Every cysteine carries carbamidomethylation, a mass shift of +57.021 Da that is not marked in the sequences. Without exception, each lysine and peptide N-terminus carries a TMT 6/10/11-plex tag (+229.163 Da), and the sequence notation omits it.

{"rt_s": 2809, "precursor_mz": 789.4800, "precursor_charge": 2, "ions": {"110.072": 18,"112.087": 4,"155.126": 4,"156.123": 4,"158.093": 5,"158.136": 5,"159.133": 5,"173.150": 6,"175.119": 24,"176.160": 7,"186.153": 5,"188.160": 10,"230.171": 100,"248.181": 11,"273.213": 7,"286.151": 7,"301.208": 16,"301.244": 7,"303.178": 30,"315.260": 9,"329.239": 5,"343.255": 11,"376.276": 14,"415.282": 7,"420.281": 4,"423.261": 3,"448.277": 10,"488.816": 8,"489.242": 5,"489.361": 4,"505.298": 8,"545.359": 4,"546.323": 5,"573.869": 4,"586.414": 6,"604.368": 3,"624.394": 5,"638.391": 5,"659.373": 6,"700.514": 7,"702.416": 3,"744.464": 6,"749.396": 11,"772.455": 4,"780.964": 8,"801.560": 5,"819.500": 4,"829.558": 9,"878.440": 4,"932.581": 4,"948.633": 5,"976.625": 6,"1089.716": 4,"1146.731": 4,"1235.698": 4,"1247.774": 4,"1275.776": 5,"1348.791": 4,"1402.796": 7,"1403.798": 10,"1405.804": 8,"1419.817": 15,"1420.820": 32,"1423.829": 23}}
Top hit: LKEFLGEQR, 0.99
Modified residues: only the fixed ones
Calculated monoisotopic mass: 1576.9343 Da
Precursor error: +7.1 ppm
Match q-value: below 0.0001
Protein: Striated muscle-specific serine/threonine-protein kinase (Speg, Q62407)
Stretches of unproven order: none
Identified fragments: y1 at 175.119, y2 at 303.178, y4 at 489.242, y6 at 749.396, y7 at 878.440, y8 at 1235.698, b1 at 343.255, b2 at 700.514, b3 at 829.558, b4 at 976.625, b4++ at 488.816, b5 at 1089.716, b5++ at 545.359, b6 at 1146.731, b6++ at 573.869, b7 at 1275.776, b7++ at 638.391, b8++ at 702.416, y1-NH3 at 158.093, y2-NH3 at 286.151, a1 at 315.260, a3 at 801.560, a4 at 948.633, a7 at 1247.774, prec-NH3++ at 780.964, Imm-R-NH3 at 112.087, intact tag at 230.171

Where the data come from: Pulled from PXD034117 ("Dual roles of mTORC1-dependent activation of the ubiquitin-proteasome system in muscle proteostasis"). This sample is of Mus musculus origin. Experimental condition: material: skeletal muscle. Digested with trypsin. Acquisition instrument: Q Exactive HF.